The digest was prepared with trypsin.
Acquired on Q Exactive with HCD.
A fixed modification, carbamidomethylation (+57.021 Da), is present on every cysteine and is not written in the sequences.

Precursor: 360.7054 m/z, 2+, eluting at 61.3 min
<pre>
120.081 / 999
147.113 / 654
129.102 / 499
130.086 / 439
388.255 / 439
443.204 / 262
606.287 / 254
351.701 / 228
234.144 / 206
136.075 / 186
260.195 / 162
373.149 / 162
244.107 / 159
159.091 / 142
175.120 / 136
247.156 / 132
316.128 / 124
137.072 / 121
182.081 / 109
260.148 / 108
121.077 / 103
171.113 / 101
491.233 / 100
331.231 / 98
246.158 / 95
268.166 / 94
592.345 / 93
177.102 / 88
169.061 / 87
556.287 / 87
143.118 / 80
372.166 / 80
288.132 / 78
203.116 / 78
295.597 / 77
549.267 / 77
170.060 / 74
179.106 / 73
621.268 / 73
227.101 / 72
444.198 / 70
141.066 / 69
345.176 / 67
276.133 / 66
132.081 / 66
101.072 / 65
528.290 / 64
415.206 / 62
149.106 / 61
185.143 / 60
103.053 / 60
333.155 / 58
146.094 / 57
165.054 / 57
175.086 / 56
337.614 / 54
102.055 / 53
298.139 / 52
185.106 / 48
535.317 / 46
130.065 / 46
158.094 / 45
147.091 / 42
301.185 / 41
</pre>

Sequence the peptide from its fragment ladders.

The neutral mass of the precursor (m/z 360.7054, 2+) is 719.396 Da.

y series, reading in from the C-terminus, initial value water plus a proton (19.018):
y1 147.113: +128.095 = K
y2 260.195: +113.082 = L/I
y3 331.231: +71.036 = A
y4 388.255: +57.024 = G
y5 535.317: +147.062 = F
y6 592.345: +57.028 = G
How far from the last y ion to MH+? 128.06 = Q

Peptide: QGFGALK | calculated mass: 719.397 Da. Note that the steps do not separate L from I.

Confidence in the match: 99%
Annotated peaks: a1 (101.072) | F immonium (120.081) | y1-H2O (129.102) | y1-NH3 (130.086) | y1 (147.113) | a2 (158.094) | b2-NH3 (169.061) | y2 (260.195) | y5^2+ (268.166) | FGA internal (276.133) | b3-NH3 (316.128) | y3 (331.231) | b3 (333.155) | prec-H2O^2+ (351.701) | b4-H2O (372.166) | b4-NH3 (373.149) | y4 (388.255) | b5-H2O (443.204) | y5 (535.317) | b6-H2O (556.287) | y6 (592.345)